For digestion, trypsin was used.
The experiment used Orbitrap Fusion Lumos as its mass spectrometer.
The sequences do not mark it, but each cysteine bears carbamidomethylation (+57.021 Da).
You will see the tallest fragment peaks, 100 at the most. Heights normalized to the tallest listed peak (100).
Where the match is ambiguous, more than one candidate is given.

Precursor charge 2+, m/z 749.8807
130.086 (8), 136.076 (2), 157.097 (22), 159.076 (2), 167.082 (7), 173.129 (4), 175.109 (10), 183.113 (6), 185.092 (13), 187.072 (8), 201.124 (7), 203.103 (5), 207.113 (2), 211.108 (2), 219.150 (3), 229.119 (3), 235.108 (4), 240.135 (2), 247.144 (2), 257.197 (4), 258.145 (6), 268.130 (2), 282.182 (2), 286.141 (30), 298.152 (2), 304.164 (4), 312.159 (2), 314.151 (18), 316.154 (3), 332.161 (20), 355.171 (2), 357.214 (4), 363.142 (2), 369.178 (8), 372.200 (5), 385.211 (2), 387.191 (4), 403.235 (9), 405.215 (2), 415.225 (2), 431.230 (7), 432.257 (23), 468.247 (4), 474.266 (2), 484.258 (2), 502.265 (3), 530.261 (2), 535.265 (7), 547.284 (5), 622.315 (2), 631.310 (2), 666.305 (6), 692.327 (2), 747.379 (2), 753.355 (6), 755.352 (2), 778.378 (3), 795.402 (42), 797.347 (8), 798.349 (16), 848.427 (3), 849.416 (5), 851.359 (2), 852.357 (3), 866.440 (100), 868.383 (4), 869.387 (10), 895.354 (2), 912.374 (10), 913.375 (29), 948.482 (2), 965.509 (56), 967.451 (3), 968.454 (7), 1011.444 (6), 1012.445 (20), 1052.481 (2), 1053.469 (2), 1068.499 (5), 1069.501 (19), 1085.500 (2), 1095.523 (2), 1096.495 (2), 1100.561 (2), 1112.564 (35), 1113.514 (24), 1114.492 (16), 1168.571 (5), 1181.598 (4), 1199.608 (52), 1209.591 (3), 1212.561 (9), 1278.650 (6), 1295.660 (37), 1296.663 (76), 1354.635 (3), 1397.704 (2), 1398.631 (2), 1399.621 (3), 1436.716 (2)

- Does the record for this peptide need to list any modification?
  No, none.

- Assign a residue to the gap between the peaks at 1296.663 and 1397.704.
  Observed difference: 101.041. Matching residue: threonine (T). Residue mass: 101.048.

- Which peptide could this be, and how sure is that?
  TTPSFVAFTDKER
Match probability: 99%
Also possible: nothing close

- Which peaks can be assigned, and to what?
  - 175.11: a2+
- 185.09: b2-H2O+
- 203.10: b2+
- 207.11: internal-SF-CO
- 219.15: internal-FV-CO
- 235.11: internal-SF
- 240.14: internal-KE-H2O
- 247.14: internal-FV
- 258.15: internal-KE
- 268.13: internal-TPS-H2O
- 286.14: internal-TPS
- 304.16: y2+
- 314.15: internal-PSF-H2O
- 332.16: internal-PSF
- 369.18: b4-H2O+
- 387.19: b4+
- 405.22: internal-SFVA
- 431.23: internal-PSFV
- 432.26: y3+
- 502.27: internal-PSFVA
- 530.26: y4-NH3+
- 547.28: y4+
- 631.31: y5-NH3+
- 778.38: y6-NH3+
- 795.40: y6+
- 848.43: y7-H2O+
- 849.42: y7-NH3+
- 866.44: y7+
- 948.48: y8-NH3+
- 965.51: y8+
- 1181.60: y10-H2O+
- 1199.61: y10+
- 1278.65: y11-H2O+
- 1296.66: y11+
- 1397.70: y12+

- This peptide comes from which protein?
  Uncharacterized protein (g.27094, A0A1B6F5Q6, Cuerna arida), residues 36 to 48.